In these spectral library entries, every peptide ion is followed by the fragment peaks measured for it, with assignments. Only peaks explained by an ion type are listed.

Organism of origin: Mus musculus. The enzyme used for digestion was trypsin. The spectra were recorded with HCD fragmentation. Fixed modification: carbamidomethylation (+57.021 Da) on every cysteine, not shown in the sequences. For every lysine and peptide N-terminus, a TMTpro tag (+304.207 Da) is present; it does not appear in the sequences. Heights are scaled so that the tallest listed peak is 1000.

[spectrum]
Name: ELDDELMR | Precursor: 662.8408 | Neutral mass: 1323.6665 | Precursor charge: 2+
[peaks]
    548.286	1000 = y4
    906.437	804 = b5
    777.395	768 = b4
    175.119	667 = y1
    1019.522	481 = b6
    419.243	343 = y3
    891.423	339 = y7
    289.133	220 = y2-NH3
    434.257	195 = b1
    1150.559	185 = b7
    158.092	122 = y1-NH3
    653.835	106 = p-H2O 2+
    547.342	94 = b2
    778.339	90 = y6
    306.159	77 = y2
    878.443	66 = a5
    402.217	60 = y3-NH3
    245.077	58 = int(DE)
    991.523	56 = a6
    530.276	55 = y4-H2O
    473.188	39 = int(LDDE)
    646.284	38 = y5-NH3
    761.314	33 = y6-NH3
    358.160	31 = int(DEL)
    305.214	30 = whole tag
    1001.510	29 = b6-H2O
    243.134	28 = int(EL)
    406.261	27 = a1
    157.108	26 = y1-H2O
    344.145	20 = int(LDD)
    360.104	20 = int(DDE)
Conf.: 99%

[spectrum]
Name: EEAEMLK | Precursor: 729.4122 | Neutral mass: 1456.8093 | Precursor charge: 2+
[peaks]
    451.320	1000 = y1
    763.379	992 = b4
    1007.503	947 = b6
    894.419	937 = b5
    695.444	623 = y3
    563.300	506 = b2
    895.523	493 = y5
    434.257	464 = b1
    564.404	457 = y2
    1024.567	446 = y6
    824.487	413 = y4
    634.336	376 = b3
    720.407	359 = p-H2O 2+
    305.214	319 = whole tag
    735.384	133 = a4
    535.306	106 = a2
    979.510	98 = a6
    406.262	94 = a1
    866.423	90 = a5
    606.340	85 = a3
Conf.: 99%

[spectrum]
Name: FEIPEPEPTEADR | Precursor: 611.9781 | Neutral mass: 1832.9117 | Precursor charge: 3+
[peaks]
    694.409	1000 = b3
    688.325	924 = y6
    581.325	913 = b2
    914.421	886 = y8
    120.081	785 = imm. F
    920.504	337 = b5
    175.119	250 = y1
    344.666	185 = y6 2+
    452.283	152 = b1
    1140.516	123 = y10
    457.715	116 = y8 2+
    305.214	101 = whole tag
    591.273	100 = y5
    553.330	81 = a2
    817.368	73 = y7
    361.183	60 = y3
    1043.458	52 = y9
    1025.454	51 = y9-H2O
    490.226	50 = y4
    892.509	48 = a5
Conf.: 99%

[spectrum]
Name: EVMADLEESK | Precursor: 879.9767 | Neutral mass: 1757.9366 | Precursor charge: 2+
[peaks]
    850.429	1000 = b5
    434.256	581 = b1
    451.319	512 = y1
    909.520	498 = y5
    667.393	428 = y3
    664.367	419 = b3
    538.353	374 = y2
    1226.624	359 = y8
    533.325	347 = b2
    1092.556	341 = b7
    1325.700	338 = y9
    796.434	335 = y4
    1221.596	325 = b8
    1095.583	297 = y7
    735.402	288 = b4
    1024.549	261 = y6
    963.512	230 = b6
    305.215	208 = whole tag
    870.971	174 = p-H2O 2+
    1308.633	118 = b9
    406.262	108 = a1
    1064.559	82 = a7
    505.330	68 = a2
Conf.: 99%

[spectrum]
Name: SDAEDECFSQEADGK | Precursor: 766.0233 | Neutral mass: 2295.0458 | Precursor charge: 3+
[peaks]
    120.081	1000 = imm. F
    508.341	964 = y2
    694.405	918 = y4
    623.368	837 = y3
    951.423	790 = b6
    822.380	644 = b5
    1111.453	609 = b7
    707.353	588 = b4
    823.448	415 = y5
    1258.522	266 = b8
    578.310	235 = b3
    451.320	221 = y1
    507.273	215 = b2
    216.098	208 = int(SQ)
    245.077	163 = int(ED)
    258.108	159 = int(QE)
    1038.538	153 = y7
    1083.457	142 = a7
    1345.552	127 = b9
    805.436	125 = y5-H2O
    345.140	125 = int(SQE)
    1230.528	96 = a8
    934.481	94 = y6-NH3
    1327.542	91 = b9-H2O
    951.505	82 = y6
    280.111	76 = int(CF-CO)
    305.214	71 = whole tag
    676.396	69 = y4-H2O
    377.128	69 = int(CFS-H2O)
    392.246	63 = b1
    235.107	62 = int(FS)
    923.427	61 = a6
    605.357	60 = y3-H2O
    395.138	48 = int(CFS)
    308.106	47 = int(CF)
    804.370	47 = b5-H2O
    1093.441	46 = b7-H2O
    933.411	45 = b6-H2O
    230.113	44 = int(QE-CO)
    227.066	42 = int(ED-H2O)
    467.250	41 = y6-H2O 2+
    240.098	40 = int(QE-H2O)
Conf.: 99%